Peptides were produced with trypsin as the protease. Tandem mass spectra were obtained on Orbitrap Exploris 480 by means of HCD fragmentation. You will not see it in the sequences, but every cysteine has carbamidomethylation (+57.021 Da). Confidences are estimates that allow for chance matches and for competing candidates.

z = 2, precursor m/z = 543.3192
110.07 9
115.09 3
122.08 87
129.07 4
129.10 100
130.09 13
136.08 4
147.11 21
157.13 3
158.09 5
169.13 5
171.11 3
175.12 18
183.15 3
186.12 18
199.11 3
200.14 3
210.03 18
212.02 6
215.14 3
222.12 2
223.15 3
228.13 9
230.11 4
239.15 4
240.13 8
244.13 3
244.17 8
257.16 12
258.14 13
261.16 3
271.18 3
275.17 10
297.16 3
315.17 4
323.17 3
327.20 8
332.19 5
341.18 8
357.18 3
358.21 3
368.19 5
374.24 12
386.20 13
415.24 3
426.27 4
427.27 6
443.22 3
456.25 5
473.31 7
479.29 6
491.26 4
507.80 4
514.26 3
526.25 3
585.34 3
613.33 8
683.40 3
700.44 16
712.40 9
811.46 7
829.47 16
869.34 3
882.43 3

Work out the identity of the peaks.
y1 = 147.11; y2 = 275.17; y3 = 374.24; y4 = 473.31; y7 = 700.44; y8 = 829.47; y9²⁺ = 479.29; y10²⁺ = 507.80; b2 = 129.07; b3 = 257.16; b4 = 386.20; b5 = 443.22; b6 = 514.26; b7 = 613.33; b8 = 712.40; b9 = 811.46; y1-H2O = 129.10; y1-NH3 = 130.09; y2-NH3 = 258.14; y7-NH3 = 683.40; b3-H2O = 239.15; b3-NH3 = 240.13; b4-H2O = 368.19; a4 = 358.21; a7 = 585.34; internal-GAV = 228.13; internal-GKE-H2O = 297.16; internal-GKE = 315.17; internal-VVQ = 327.20; internal-EGAV = 357.18; internal-VVVQ = 426.27

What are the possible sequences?
AGKEGAVVVQK
Confidence: near certain

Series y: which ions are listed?
y1, y2, y3, y4, y7, y8, y9 and y10.